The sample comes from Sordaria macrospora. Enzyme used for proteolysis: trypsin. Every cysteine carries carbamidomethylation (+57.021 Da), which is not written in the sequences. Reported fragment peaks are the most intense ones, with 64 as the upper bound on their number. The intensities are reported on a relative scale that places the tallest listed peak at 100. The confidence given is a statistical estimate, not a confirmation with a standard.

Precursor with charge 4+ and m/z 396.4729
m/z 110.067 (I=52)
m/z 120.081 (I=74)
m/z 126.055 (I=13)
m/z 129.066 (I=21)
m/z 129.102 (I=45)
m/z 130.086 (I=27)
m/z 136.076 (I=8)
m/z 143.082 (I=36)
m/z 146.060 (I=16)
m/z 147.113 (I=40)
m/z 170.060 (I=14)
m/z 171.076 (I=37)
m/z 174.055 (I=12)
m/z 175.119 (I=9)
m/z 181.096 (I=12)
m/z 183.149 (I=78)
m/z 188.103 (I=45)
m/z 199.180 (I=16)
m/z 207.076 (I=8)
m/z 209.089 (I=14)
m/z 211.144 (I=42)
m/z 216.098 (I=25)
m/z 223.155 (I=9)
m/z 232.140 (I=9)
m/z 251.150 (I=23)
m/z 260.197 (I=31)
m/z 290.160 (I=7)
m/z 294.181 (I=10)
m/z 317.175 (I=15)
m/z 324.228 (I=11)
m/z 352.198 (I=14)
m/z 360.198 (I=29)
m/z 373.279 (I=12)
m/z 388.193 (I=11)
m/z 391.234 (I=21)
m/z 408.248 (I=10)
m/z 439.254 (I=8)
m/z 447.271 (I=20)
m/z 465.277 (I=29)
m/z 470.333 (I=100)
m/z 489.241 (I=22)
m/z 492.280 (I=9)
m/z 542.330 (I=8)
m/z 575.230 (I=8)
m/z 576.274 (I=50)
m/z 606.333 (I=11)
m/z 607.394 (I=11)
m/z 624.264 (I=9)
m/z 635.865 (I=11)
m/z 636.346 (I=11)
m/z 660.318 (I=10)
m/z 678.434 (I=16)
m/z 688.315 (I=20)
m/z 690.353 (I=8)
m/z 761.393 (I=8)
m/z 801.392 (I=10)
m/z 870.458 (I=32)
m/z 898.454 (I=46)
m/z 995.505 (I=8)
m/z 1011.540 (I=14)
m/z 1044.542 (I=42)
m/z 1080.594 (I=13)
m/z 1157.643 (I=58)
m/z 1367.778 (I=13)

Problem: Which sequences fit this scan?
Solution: NTPIIDNHAHPLLK
Posterior probability: 99%
Not ruled out: none found

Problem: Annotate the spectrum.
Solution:
- y1-H2O, 129.102
- y1-NH3, 130.086
- y1, 147.113
- a2, 188.103
- b2, 216.098
- y2, 260.197
- int PII, 324.228
- y3, 373.279
- y7(2+), 408.248
- int PIID, 439.254
- y4, 470.333
- y5, 607.394
- y11(2+), 635.865
- y6, 678.434
- int PIIDNH, 690.353
- y10, 1157.643
- y12, 1367.778

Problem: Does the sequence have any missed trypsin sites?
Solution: Count: 0.

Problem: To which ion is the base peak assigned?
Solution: That peak, m/z 470.333, is y4: the last 4 residues (PLLK), charge 1+.